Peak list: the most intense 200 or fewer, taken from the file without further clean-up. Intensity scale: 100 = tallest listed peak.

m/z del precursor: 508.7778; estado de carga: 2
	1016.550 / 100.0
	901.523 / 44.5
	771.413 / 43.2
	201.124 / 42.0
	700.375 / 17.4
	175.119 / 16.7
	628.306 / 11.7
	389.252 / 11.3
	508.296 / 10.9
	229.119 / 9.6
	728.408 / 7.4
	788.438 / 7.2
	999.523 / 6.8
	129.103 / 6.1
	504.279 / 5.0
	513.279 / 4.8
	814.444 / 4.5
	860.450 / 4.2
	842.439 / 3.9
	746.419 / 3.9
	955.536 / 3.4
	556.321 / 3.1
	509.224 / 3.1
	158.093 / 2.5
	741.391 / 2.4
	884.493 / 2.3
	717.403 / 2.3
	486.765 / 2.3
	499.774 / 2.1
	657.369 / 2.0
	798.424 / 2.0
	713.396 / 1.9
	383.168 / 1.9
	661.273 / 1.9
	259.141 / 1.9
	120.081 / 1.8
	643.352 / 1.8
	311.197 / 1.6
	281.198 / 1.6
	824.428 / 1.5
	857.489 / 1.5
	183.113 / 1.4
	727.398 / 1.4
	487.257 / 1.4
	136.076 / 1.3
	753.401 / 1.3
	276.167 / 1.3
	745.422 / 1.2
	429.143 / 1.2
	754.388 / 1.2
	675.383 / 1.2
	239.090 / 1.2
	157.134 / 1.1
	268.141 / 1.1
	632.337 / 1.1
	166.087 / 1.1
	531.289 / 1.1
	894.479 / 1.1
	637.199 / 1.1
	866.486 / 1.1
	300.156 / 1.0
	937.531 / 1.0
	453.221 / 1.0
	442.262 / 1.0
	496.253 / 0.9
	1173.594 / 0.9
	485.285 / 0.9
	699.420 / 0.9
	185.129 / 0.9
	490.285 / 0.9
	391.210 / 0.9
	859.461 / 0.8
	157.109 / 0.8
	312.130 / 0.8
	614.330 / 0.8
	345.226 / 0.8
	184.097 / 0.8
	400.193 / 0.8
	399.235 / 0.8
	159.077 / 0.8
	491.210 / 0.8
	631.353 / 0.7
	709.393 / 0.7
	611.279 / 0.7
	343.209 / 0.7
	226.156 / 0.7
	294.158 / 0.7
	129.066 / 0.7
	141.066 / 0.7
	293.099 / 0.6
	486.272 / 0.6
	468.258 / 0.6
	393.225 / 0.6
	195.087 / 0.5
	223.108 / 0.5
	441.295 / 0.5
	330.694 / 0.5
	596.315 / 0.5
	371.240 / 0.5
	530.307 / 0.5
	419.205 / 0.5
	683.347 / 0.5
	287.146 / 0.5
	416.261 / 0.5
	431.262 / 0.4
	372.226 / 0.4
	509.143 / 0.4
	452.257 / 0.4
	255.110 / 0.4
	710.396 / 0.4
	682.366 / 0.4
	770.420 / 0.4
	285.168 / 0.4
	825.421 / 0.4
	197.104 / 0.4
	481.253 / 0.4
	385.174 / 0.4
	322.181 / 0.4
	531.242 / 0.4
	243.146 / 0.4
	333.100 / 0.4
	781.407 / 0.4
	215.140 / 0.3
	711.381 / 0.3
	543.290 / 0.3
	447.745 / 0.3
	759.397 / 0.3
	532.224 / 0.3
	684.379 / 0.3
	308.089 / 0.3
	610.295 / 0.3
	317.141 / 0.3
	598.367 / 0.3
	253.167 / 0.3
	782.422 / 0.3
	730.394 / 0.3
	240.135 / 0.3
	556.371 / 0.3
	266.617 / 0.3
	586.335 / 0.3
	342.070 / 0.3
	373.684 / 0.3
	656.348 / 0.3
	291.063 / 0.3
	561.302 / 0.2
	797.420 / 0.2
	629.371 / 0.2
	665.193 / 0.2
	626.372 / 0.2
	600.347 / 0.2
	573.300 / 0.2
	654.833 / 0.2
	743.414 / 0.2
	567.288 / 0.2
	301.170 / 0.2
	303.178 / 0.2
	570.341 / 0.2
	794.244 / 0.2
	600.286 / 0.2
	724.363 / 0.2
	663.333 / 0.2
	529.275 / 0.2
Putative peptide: DIAGRDITR
How sure: 99%
Modifications: none
Calculated mass: 1015.5411 Da
Precursor error: -0.0 ppm
Bonds covered: 8 of 8
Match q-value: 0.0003
Protein match: Actin-related protein 2 (ACTR2, P61160)
Location: 183-191
Species: Homo sapiens
Observed mass: 1015.541 Da
Residues the ladder does not order: none
Labelled peaks:
175.12  y1
276.17  y2
389.25  y3
504.28  y4
330.69  y5++
717.40  y6
788.44  y7
901.52  y8
229.12  b2
300.16  b3
513.28  b5
628.31  b6
741.39  b7
842.44  b8
157.11  y1-H2O
158.09  y1-NH3
259.14  y2-NH3
371.24  y3-H2O
372.23  y3-NH3
486.27  y4-H2O
487.26  y4-NH3
643.35  y5-NH3
322.18  y5-NH3++
700.38  y6-NH3
771.41  y7-NH3
884.49  y8-NH3
442.26  y8-H2O++
496.25  b5-NH3
610.30  b6-H2O
611.28  b6-NH3
724.36  b7-NH3
824.43  b8-H2O
201.12  a2
485.29  a5
713.40  a7
814.44  a8
499.77  parent-H2O++
1016.55  parent
129.07  internal AG
157.13  internal IA-CO
185.13  internal IA
215.14  internal IT
285.17  internal AGR
400.19  internal AGRD

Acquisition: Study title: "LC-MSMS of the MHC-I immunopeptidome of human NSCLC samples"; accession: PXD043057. Material from Homo sapiens was analysed. Sample details: material: lung tumor tissue; clinical group: non-small cell lung carcinoma; extract: MHC class I immunoprecipitation (W6/32), eluted peptides. Measurement was carried out with no protease digestion. The mass spectrometer used for acquisition was orbitrap.